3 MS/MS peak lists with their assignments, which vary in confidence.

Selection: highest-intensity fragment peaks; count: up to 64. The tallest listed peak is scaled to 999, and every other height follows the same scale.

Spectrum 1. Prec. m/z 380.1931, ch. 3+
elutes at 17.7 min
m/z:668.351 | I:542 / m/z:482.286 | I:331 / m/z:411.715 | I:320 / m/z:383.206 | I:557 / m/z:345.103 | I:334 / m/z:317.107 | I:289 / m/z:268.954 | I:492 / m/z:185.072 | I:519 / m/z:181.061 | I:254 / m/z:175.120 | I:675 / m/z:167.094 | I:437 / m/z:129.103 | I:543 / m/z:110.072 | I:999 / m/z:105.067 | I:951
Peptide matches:
* SQTGPGEH(cam)LR (70%)
Matched peaks:
m/z:668.351 | I:542 | assignment:y5+ / m/z:482.286 | I:331 | assignment:y3+ / m/z:411.715 | I:320 | assignment:y7++ / m/z:383.206 | I:557 | assignment:y6++ / m/z:345.103 | I:334 | assignment:n/a / m/z:317.107 | I:289 | assignment:n/a / m/z:268.954 | I:492 | assignment:n/a / m/z:185.072 | I:519 | assignment:n/a / m/z:181.061 | I:254 | assignment:n/a / m/z:175.120 | I:675 | assignment:y1+ / m/z:167.094 | I:437 | assignment:n/a / m/z:129.103 | I:543 | assignment:n/a / m/z:110.072 | I:999 | assignment:imm H / m/z:105.067 | I:951 | assignment:n/a

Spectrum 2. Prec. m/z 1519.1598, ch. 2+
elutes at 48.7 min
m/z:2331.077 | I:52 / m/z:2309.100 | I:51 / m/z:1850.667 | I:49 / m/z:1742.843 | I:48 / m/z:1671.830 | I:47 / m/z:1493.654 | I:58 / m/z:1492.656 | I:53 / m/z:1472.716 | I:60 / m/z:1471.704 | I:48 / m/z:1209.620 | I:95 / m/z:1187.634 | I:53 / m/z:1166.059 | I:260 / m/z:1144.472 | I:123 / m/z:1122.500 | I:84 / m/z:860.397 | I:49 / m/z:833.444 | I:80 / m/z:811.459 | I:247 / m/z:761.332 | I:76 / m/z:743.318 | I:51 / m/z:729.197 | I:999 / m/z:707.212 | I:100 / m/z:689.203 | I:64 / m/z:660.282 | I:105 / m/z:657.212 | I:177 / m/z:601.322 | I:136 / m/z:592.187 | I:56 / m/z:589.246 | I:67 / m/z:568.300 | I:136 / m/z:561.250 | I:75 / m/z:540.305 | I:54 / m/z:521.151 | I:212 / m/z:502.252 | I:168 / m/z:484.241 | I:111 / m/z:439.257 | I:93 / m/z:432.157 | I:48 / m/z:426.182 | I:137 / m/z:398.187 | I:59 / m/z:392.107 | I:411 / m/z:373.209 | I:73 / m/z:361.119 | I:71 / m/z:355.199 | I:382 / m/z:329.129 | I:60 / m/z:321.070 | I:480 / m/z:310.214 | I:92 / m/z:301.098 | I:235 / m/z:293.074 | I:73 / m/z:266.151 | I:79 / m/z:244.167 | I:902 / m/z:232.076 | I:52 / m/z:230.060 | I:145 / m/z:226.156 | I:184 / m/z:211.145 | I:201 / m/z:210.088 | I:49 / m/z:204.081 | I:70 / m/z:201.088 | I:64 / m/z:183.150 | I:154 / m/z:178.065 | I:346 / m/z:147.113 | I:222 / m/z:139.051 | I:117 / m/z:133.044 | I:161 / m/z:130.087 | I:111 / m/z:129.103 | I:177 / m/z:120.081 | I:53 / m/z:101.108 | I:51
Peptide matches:
* C(cam)C(cam)AEADPPAC(cam)YATVFDQFTPLVEEPK with a sodium ion in place of a proton (+21.982 Da); the site is not settled (90%)
Matched peaks:
m/z:2331.077 | I:52 | assignment:n/a / m/z:2309.100 | I:51 | assignment:n/a / m/z:1850.667 | I:49 | assignment:n/a / m/z:1742.843 | I:48 | assignment:n/a / m/z:1671.830 | I:47 | assignment:y14+ / m/z:1493.654 | I:58 | assignment:n/a / m/z:1492.656 | I:53 | assignment:n/a / m/z:1472.716 | I:60 | assignment:y12+ 13C / m/z:1471.704 | I:48 | assignment:y12+ / m/z:1209.620 | I:95 | assignment:n/a / m/z:1187.634 | I:53 | assignment:y10+ / m/z:1166.059 | I:260 | assignment:y20++ / m/z:1144.472 | I:123 | assignment:n/a / m/z:1122.500 | I:84 | assignment:n/a / m/z:860.397 | I:49 | assignment:n/a / m/z:833.444 | I:80 | assignment:n/a / m/z:811.459 | I:247 | assignment:y7+ / m/z:761.332 | I:76 | assignment:n/a / m/z:743.318 | I:51 | assignment:n/a / m/z:729.197 | I:999 | assignment:n/a / m/z:707.212 | I:100 | assignment:b6+ / m/z:689.203 | I:64 | assignment:b6-H2O+ / m/z:660.282 | I:105 | assignment:int. PPAC(cam)YA / m/z:657.212 | I:177 | assignment:n/a / m/z:601.322 | I:136 | assignment:y5+ / m/z:592.187 | I:56 | assignment:b5+ / m/z:589.246 | I:67 | assignment:int. PPAC(cam)Y / m/z:568.300 | I:136 | assignment:int. PLVEE / m/z:561.250 | I:75 | assignment:n/a / m/z:540.305 | I:54 | assignment:n/a / m/z:521.151 | I:212 | assignment:b4+ / m/z:502.252 | I:168 | assignment:y4+ / m/z:484.241 | I:111 | assignment:y4-H2O+ / m/z:439.257 | I:93 | assignment:int. PLVE / m/z:432.157 | I:48 | assignment:int. C(cam)AEA / m/z:426.182 | I:137 | assignment:int. PPAC(cam) / m/z:398.187 | I:59 | assignment:n/a / m/z:392.107 | I:411 | assignment:b3+ / m/z:373.209 | I:73 | assignment:y3+ / m/z:361.119 | I:71 | assignment:int. C(cam)AE / m/z:355.199 | I:382 | assignment:y3-H2O+ / m/z:329.129 | I:60 | assignment:int. PAC(cam) / m/z:321.070 | I:480 | assignment:b2+ / m/z:310.214 | I:92 | assignment:int. PLV / m/z:301.098 | I:235 | assignment:n/a / m/z:293.074 | I:73 | assignment:a2+ / m/z:266.151 | I:79 | assignment:int. PPA / m/z:244.167 | I:902 | assignment:y2+ / m/z:232.076 | I:52 | assignment:int. C(cam)A / m/z:230.060 | I:145 | assignment:n/a / m/z:226.156 | I:184 | assignment:y2-H2O+ / m/z:211.145 | I:201 | assignment:int. PL / m/z:210.088 | I:49 | assignment:n/a / m/z:204.081 | I:70 | assignment:int. C(cam)A-CO / m/z:201.088 | I:64 | assignment:int. AE / m/z:183.150 | I:154 | assignment:int. PL-CO / m/z:178.065 | I:346 | assignment:n/a / m/z:147.113 | I:222 | assignment:y1+ / m/z:139.051 | I:117 | assignment:n/a / m/z:133.044 | I:161 | assignment:a1+ / m/z:130.087 | I:111 | assignment:y1-NH3+ / m/z:129.103 | I:177 | assignment:y1-H2O+ / m/z:120.081 | I:53 | assignment:imm F / m/z:101.108 | I:51 | assignment:imm K

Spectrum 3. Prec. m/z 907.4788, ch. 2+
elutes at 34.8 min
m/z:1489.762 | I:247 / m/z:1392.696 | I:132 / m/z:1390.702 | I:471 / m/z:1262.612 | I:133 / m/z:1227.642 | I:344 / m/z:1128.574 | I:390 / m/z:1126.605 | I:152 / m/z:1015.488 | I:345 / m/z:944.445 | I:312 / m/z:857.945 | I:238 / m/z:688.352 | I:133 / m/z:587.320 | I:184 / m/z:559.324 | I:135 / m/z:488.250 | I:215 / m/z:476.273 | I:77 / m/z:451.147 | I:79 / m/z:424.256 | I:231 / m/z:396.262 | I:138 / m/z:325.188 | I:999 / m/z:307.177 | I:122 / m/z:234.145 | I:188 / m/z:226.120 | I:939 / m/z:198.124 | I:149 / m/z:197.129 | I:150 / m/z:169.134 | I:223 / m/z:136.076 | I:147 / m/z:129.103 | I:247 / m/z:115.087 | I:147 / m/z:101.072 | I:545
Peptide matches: no reliable match

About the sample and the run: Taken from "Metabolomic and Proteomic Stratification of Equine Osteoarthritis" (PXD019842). Sampled organism(s): Equus caballus. The sample: material: synovial fluid; extract: native (no depletion). Enzyme: trypsin. Acquired on Q Exactive.